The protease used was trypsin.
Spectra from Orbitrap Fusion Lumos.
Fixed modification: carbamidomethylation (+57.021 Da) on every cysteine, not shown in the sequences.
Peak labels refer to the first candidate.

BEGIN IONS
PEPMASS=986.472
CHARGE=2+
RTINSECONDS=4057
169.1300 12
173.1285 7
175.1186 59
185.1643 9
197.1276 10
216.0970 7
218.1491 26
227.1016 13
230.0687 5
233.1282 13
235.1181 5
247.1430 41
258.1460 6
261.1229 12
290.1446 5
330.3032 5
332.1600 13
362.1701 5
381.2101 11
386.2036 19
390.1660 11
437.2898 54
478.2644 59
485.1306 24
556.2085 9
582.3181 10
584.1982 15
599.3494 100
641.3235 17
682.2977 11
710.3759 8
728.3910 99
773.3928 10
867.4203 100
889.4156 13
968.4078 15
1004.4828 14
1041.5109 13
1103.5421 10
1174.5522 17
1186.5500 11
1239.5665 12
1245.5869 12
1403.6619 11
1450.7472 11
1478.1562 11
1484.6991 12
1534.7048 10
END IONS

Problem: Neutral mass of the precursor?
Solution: 1970.929 Da = 2 × (m/z − 1.00728).

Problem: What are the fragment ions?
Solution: 867.4203 (y7) | 478.2644 (y4) | 247.1430 (b2) | 218.1491 (y2) | 641.3235 (y5) | 1004.4828 (y8) | 332.1600 (int(PYA)) | 1041.5109 (b9-CH4SO) | 381.2101 (y3) | 390.1660 (int(PEY)) | 1103.5421 (y9)

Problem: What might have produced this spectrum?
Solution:
1. FVLSQM(ox)M(ox)VHPEYPYAK	99%